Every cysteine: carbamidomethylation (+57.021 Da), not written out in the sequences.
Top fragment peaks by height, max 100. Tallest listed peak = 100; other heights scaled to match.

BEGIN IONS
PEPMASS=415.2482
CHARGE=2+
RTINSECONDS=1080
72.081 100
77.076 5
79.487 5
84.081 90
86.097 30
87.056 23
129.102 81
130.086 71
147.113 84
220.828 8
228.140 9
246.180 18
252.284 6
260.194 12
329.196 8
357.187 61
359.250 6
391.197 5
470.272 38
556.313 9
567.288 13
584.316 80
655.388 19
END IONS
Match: RAELNVK (0.75)
Peak identities: 72.081 immonium V; 84.081 immonium K-NH3; 147.113 y1; 129.102 y1-H2O; 584.316 b5; 130.086 y1-NH3; 357.187 b3; 470.272 b4; 86.097 immonium L/I; 87.056 immonium N; 246.180 y2; 567.288 b5-NH3; 329.196 a3

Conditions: The sample material stems from Streptococcus pneumoniae TIGR4. Conditions of this sample: strain: TIGR4; material: purified 70S ribosome; genotype: wild type; extract: in-gel trypsin digest, three gel slices. The proteins had been digested by trypsin. Note that the instrument was Q Exactive HF.